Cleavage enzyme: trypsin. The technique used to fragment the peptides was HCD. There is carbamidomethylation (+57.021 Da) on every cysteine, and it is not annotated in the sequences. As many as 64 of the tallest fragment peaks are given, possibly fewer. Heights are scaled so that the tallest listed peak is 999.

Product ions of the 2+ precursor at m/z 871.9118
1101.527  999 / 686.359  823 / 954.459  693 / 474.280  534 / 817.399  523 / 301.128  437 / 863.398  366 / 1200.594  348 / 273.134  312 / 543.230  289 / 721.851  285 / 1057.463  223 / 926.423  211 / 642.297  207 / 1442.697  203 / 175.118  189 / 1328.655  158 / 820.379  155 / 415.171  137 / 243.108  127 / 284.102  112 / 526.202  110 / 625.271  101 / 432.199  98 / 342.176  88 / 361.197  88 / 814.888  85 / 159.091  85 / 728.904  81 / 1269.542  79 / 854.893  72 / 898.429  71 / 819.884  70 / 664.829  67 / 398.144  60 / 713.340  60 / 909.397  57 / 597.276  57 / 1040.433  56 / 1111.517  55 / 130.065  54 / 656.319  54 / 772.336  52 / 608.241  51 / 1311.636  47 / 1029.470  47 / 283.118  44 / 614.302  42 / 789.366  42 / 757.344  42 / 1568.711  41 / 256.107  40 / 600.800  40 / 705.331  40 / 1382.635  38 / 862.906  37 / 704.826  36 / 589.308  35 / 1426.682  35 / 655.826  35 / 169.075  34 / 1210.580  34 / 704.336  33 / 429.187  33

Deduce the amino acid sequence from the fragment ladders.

The 2+ precursor ion, m/z 871.9118, has neutral mass 1741.809 Da.

Starting from water plus a proton (19.018), the y series reads from the C-terminus:
y1 175.118: +156.100 = R
y2 361.197: +186.079 = W
y3 474.280: +113.083 = L/I
y4 589.308: +115.028 = D
y5 686.359: +97.051 = P
y6 817.399: +131.040 = M
y7 954.459: +137.060 = H
y8 1101.527: +147.068 = F
y9 1200.594: +99.067 = V
y10 1328.655: +128.061 = Q
y11 1442.697: +114.042 = N
From the end of the y ladder to the whole peptide (MH+): 300.12 = maybe H + Y, or N + W; order not shown

In the b series, reading runs from the N-terminus and begins at a proton (1.007):
b2 301.128: +300.121 = maybe H + Y, or N + W; order not shown
b3 415.171: +114.043 = N
b4 543.230: +128.059 = Q
b5 642.297: +99.067 = V
b6 789.366: +147.069 = F
b7 926.423: +137.057 = H
b8 1057.463: +131.040 = M
b10 1269.542: +212.079 = maybe D + P; order not shown
b11 1382.635: +113.093 = L/I
b12 1568.711: +186.076 = W
MH+ minus water minus the last b ion: 156.09 = R

What the steps support is (300.121 Da)NQVFHMPDLWR; they leave the rest open. Each L may be isoleucine.

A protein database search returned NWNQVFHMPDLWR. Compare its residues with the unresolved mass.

- NW: calculated 300.122, observed 300.121
Whole peptide: calculated 1741.815 Da, measured 1741.809.

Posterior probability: 99%
Annotation:
- 159.091: imm W
- 175.118: y1
- 243.108: int NQ
- 273.134: a2
- 283.118: b2-H2O
- 284.102: b2-NH3
- 301.128: b2
- 342.176: int NQV
- 361.197: y2
- 398.144: b3-NH3
- 415.171: b3
- 429.187: int WNQ
- 474.280: y3
- 526.202: b4-NH3
- 543.230: b4
- 589.308: y4
- 600.800: y9²⁺
- 614.302: a5
- 625.271: b5-NH3
- 642.297: b5
- 655.826: y10-H2O²⁺
- 656.319: y10-NH3²⁺
- 664.829: y10²⁺
- 686.359: y5
- 713.340: y11-NH3²⁺
- 721.851: y11²⁺
- 772.336: b6-NH3
- 789.366: b6
- 814.888: y12²⁺
- 817.399: y6
- 862.906: precursor-H2O²⁺
- 863.398: precursor-NH3²⁺
- 898.429: a7
- 909.397: b7-NH3
- 926.423: b7
- 954.459: y7
- 1029.470: a8
- 1040.433: b8-NH3
- 1057.463: b8
- 1101.527: y8
- 1200.594: y9
- 1269.542: b10
- 1311.636: y10-NH3
- 1328.655: y10
- 1382.635: b11
- 1442.697: y11
- 1568.711: b12